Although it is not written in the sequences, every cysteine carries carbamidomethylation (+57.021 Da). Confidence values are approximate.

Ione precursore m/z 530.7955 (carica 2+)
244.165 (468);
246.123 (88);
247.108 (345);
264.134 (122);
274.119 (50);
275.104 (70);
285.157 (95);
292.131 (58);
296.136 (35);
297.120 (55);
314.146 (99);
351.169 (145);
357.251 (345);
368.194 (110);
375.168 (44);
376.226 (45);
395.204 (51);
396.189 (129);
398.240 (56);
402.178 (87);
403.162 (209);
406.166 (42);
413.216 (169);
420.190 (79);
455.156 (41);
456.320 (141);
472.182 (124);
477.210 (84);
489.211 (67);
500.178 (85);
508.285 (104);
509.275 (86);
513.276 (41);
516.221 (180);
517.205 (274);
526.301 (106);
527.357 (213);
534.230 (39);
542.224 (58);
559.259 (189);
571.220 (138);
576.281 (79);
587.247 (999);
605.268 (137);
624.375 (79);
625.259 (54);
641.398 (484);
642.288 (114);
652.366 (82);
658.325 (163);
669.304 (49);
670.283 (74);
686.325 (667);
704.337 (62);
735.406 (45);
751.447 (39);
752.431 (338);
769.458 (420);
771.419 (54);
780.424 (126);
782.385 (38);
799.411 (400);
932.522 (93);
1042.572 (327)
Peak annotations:
- 244.165: y(2)
- 357.251: y(3)
- 456.320: y(4)
- 527.357: y(5)
- 641.398: y(6)
- 769.458: y(7)
- 932.522: y(8)
- 292.131: b(2)
- 420.190: b(3)
- 534.230: b(4)
- 605.268: b(5)
- 704.337: b(6)
- 624.375: y(6)-17
- 752.431: y(7)-17
- 274.119: b(2)-18
- 275.104: b(2)-17
- 402.178: b(3)-18
- 403.162: b(3)-17
- 516.221: b(4)-18
- 517.205: b(4)-17
- 686.325: b(6)-18
- 799.411: b(7)-18
- 264.134: a(2)
- 285.157: int. NAV
- 314.146: int. QNA
- 398.240: int. NAVL
- 413.216: int. QNAV
- 477.210: int. YQNA
Best hit: QYQNAVLPK
ID confidence: firm, 99%
PTMs: none
Molecular formula: C48H77N13O14
Theoretical neutral mass: 1059.5713 Da
Precursor error: +4.9 ppm
Share of listed intensity explained: 56%
Backbone bonds with an ion: 7 of 8
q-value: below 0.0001
From protein: DUF4291 domain-containing protein (EDS130_LOCUS19200, A0A814N152)
Location: 190-198
Stretches of unproven order: P8-K9

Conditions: Sample origin: Adineta vaga. Conditions of this sample: material: whole animal soluble protein extract. Proteins were digested with trypsin. Measured on timsTOF Pro.